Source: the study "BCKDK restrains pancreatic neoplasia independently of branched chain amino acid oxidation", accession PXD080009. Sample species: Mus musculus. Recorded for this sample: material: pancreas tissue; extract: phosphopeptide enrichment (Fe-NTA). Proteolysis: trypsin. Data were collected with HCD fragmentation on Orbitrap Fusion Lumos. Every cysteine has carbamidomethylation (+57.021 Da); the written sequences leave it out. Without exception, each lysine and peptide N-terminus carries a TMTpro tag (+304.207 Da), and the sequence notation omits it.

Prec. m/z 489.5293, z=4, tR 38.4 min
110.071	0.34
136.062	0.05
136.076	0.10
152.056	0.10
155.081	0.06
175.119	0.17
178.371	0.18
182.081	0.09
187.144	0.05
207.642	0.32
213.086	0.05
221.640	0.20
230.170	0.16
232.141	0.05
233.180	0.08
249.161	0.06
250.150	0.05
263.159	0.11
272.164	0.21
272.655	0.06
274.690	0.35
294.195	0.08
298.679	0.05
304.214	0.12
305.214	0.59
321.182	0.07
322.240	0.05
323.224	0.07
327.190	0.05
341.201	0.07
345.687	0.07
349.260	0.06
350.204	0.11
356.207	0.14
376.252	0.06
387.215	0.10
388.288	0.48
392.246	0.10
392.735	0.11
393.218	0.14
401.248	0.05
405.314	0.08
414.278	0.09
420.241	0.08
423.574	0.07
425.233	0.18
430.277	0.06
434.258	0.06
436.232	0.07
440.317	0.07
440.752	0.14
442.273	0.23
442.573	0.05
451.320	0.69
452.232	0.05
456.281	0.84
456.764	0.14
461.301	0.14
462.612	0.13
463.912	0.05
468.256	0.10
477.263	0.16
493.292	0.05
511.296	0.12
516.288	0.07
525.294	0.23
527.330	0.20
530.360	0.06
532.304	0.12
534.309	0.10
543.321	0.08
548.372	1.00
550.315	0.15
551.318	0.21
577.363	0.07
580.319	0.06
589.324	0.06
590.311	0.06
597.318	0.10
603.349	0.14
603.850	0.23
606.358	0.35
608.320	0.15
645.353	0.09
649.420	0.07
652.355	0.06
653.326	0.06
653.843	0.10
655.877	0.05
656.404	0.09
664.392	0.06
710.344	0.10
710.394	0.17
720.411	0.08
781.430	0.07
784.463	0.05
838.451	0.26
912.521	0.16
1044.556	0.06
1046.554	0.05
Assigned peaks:
451.320 y1 +K
548.372 y2 +P
274.690 y2^2
649.420 y3 +T
442.273 b1 +H
221.640 b1^2
543.321 b2 +T
272.164 b2^2
656.404 b3 +L
784.463 b4 +Q
392.735 b4^2
912.521 b5 +Q
456.764 b5^2
525.294 b6^2 +H
589.324 b7^2 +Q
393.218 b7^3
653.843 b8^2 +E
436.232 b8^3
530.360 y2-H2O
263.159 b2-H2O^2
516.288 b6-H2O^2
580.319 b7-H2O^2
414.278 a1
110.071 immonium H
305.214 whole tag
Possible identities:
  HTLQQHQETPK (very high)
Modifications: only the fixed ones
Theoretical neutral mass: 1954.0882 Da
Precursor error: -0.0 ppm
Explained intensity: 38%
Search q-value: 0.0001
From protein: FMR1-interacting protein NUFIP2 (Nufip2, Q5F2E7)
Position in protein: 80-90
Taxon: Mus musculus
Observed mass: 1954.088 Da